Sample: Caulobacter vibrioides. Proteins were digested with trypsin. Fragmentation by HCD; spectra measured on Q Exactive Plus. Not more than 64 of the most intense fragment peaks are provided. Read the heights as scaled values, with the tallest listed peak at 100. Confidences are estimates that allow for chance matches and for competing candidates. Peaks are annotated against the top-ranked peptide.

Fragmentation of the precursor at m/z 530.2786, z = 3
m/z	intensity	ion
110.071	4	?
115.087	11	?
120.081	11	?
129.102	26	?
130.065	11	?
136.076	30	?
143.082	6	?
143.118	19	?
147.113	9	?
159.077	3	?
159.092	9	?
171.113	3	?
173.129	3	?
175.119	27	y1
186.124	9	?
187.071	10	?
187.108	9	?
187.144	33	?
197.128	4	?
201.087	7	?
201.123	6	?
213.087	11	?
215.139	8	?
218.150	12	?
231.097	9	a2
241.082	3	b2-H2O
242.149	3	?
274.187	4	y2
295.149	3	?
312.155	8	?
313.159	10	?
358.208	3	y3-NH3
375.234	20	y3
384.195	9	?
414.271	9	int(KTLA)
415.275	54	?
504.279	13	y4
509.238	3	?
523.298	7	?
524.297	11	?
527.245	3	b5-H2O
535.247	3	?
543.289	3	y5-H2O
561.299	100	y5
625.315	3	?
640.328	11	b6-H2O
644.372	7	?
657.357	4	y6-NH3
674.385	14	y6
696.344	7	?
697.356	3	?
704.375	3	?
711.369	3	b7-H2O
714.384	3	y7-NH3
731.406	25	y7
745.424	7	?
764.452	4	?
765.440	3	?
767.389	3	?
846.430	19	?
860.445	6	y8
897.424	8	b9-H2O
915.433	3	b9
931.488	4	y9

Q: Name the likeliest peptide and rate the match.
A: EEGKTLAEGIGETVR
Confidence in the match: very high
Other possibilities: nothing close